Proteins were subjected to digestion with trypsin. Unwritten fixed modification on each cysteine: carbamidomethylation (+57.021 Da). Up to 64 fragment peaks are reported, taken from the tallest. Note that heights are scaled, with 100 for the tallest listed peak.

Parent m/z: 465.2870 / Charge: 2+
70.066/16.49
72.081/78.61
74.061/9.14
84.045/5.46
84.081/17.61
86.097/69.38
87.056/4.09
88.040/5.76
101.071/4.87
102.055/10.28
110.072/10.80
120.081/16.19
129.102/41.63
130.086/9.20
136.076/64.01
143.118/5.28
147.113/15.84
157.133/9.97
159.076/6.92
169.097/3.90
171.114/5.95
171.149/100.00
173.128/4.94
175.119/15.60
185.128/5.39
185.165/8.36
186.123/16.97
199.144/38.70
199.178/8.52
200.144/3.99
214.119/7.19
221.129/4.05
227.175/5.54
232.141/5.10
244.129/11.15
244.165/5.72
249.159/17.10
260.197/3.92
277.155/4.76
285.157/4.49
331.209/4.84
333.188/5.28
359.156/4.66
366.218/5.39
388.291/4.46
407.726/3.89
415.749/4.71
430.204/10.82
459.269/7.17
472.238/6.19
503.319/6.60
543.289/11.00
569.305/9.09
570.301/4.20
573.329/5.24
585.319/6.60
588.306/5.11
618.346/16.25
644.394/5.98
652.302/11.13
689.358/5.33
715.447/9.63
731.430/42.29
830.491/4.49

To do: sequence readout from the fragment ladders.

Precursor m/z 465.2870, charge 2+, neutral mass 928.559 Da.

y ladder from the C-terminus, baseline water + proton = 19.018:
y1 147.113: +128.095 = K
y2 260.197: +113.084 = L/I
y3 388.291: +128.094 = K
y4 503.319: +115.028 = D
y5 618.346: +115.027 = D
y6 731.430: +113.084 = L/I
y7 830.491: +99.061 = V
Subtracting the last y ion from MH+: 99.08 = V

So the match is VVIDDKLK, and its mass works out to 928.559 Da. The masses do not tell L from I, so that choice is not read from the ladders.

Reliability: 99%
Explained peaks: 72.08 -> immonium V | 84.08 -> immonium K-17 | 86.10 -> immonium L/I | 88.04 -> immonium D | 129.10 -> y1-18 | 130.09 -> y1-17 | 147.11 -> y1 | 171.15 -> a2 | 199.14 -> b2 | 244.13 -> int(DK) | 260.20 -> y2 | 359.16 -> int(DDK) | 366.22 -> y6(2+) | 388.29 -> y3 | 415.75 -> y7(2+) | 472.24 -> int(IDDK) | 503.32 -> y4 | 618.35 -> y5 | 731.43 -> y6 | 830.49 -> y7